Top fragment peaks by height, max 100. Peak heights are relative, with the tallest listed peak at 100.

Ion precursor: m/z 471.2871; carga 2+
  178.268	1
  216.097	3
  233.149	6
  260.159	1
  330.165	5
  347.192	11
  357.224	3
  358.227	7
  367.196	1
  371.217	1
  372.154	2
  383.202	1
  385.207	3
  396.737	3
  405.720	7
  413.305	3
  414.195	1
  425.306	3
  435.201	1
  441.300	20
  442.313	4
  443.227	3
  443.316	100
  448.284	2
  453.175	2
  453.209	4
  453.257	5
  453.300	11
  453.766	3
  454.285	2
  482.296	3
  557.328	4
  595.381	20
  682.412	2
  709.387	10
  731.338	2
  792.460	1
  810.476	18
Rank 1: SPALLLSQL
Probability: 45%
Runners-up: LPASLISQI, 30%; VTLPAISQI, 5%
What each peak is (first sequence): 260.159 y2 | 330.165 y3-NH3 | 347.192 y3 | 482.296 b5 | 595.381 b6 | 682.412 b7 | 792.460 b8-H2O | 810.476 b8

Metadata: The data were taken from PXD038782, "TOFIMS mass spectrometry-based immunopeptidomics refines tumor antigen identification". The sample originates from Homo sapiens. Conditions of this sample: extract: HLA ligand immunoaffinity purification; method: Orbitrap Fusion Lumos DDA. Undigested sample; no protease applied. Fragmented using CID.